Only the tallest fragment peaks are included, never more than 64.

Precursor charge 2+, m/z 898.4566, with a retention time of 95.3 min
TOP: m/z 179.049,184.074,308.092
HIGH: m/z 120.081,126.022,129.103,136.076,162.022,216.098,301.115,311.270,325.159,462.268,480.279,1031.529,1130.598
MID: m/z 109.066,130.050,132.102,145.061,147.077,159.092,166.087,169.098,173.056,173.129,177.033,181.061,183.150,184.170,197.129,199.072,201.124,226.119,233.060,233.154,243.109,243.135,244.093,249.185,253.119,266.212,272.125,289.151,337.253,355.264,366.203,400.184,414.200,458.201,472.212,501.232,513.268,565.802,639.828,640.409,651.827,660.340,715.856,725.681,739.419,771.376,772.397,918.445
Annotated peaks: {"b2": 216.098, "immonium F": 120.081, "GDQ internal": 301.115, "b10": 1031.529, "b11": 1130.598, "y2": 253.119, "b9": 918.445, "VGDQ internal": 400.184, "GDQI internal": 414.200, "y1": 166.087, "b4": 458.201, "VGD internal": 272.125, "QGG internal": 243.109, "b2-NH3": 199.072, "b14^2": 715.856, "b11^2": 565.802, "b8": 771.376, "y3": 366.203, "b13^2": 651.827, "b15^2": 772.397}
Proposed sequence: SQNQGGKAFIVGDQISF
Match confidence: 0.99
Mods: none | Molecular formula: C79H122N22O26 | Calculated mass: 1794.8901 Da | Error: +4.8 ppm | Share of listed intensity explained: 29% | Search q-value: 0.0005 | Measured neutral mass: 1794.899 Da | Order not fixed by the main ion series: S1-Q2, N3-Q4, G5-A8, G12-D13

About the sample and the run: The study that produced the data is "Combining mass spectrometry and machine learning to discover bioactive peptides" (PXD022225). Origin (species): Mus musculus. The sample: material: liver; strain: C57BL/KS; genotype: Lepr db/+; health: lean control; time: age 15 weeks. No digest: the peptides were measured without adding a protease. For these spectra the fragmentation method was HCD.